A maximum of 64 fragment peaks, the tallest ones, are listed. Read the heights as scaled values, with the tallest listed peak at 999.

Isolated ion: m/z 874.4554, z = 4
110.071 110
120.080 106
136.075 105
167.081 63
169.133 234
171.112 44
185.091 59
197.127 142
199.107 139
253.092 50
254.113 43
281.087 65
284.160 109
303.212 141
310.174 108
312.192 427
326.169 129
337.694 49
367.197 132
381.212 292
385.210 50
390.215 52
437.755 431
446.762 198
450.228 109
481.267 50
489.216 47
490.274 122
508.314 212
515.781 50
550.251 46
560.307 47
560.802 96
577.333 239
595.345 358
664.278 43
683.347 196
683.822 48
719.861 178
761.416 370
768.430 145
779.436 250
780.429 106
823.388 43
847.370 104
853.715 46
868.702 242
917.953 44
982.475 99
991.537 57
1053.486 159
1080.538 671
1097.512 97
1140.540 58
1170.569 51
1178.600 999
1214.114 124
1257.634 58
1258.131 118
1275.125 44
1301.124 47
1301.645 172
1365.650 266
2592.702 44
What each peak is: 110.071 = imm H, 284.160 = internal PVS, 303.212 = y2, 326.169 = internal PVE, 381.212 = internal PVSP, 385.210 = internal SPSI, 450.228 = y7^2, 683.347 = y5, 917.953 = y16^2, 982.475 = y17^2, 1053.486 = y9, 1080.538 = y19^2, 1140.540 = y10, 1178.600 = y21^2, 1214.114 = y22^2, 1257.634 = y23^2, 1258.131 = y23^2 13C, 1301.124 = y24^2, 1365.650 = y12
Leading candidate: (ac)-SALPVSPSISSAPVPVEIENLPQSPGTDQHDRK 90%
Mods: acetylation on the N-terminus
Share of listed intensity explained: 40%
Cleavages seen: 13 of 32
Protein: Band 4.1-like protein 5 (EPB41L5, Q9HCM4)
Location: 413-445
Protein's organism: Homo sapiens
Measured neutral mass: 3493.792 Da
Residues whose order the peaks leave open: S1-I9, P13-V14, P15-V16, I18-L21, P22-Q23, P25-G26, T27-D28, Q29-D31, R32-K33

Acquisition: Organism: Homo sapiens. The proteins were cleaved with trypsin. Spectra were acquired by HCD fragmentation.